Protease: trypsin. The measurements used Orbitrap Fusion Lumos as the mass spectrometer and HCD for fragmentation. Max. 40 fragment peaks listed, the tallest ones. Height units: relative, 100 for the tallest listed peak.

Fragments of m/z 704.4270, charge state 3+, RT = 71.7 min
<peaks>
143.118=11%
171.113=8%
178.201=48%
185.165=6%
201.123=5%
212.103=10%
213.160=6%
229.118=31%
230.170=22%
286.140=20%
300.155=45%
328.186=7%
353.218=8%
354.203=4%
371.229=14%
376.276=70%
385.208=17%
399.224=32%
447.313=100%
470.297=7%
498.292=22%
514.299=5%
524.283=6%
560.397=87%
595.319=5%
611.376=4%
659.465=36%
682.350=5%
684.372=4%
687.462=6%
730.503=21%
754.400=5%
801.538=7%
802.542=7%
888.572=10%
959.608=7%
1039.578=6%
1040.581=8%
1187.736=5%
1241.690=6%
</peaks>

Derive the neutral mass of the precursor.
Neutral mass = 3 × (m/z − 1.00728) = 2110.259 Da.

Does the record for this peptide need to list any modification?
Yes, the peptide is modified: a TMT 6/10/11-plex tag on K21.

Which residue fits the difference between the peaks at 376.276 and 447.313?
The two peaks differ by 71.037; this matches alanine (A), residue mass 71.037.

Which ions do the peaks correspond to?
mz,ion
447.313,y2
560.397,y3
376.276,y1
300.155,b3
659.465,y4
399.224,b4
229.118,b2
498.292,b5
230.170,cleaved tag
730.503,y5
286.140,internal DAV
385.208,internal DAVV
371.229,a4
143.118,internal AV-CO
888.572,y7
171.113,internal AV
1040.581,b12 M+1
802.542,y6 M+1
801.538,y6
959.608,y8
470.297,a5
1039.578,b12
213.160,internal VI
185.165,internal VI-CO
201.123,a2
611.376,b6

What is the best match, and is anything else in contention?
* LDAVVIGSGIGGLASAAVLAK[TMT6plex] (99%)

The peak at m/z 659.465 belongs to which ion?
m/z 659.465 is labelled y4, which refers to the last 4 residues (VLAK), charge 1+.

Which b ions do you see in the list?
b2, b3, b4, b5, b6 and b12.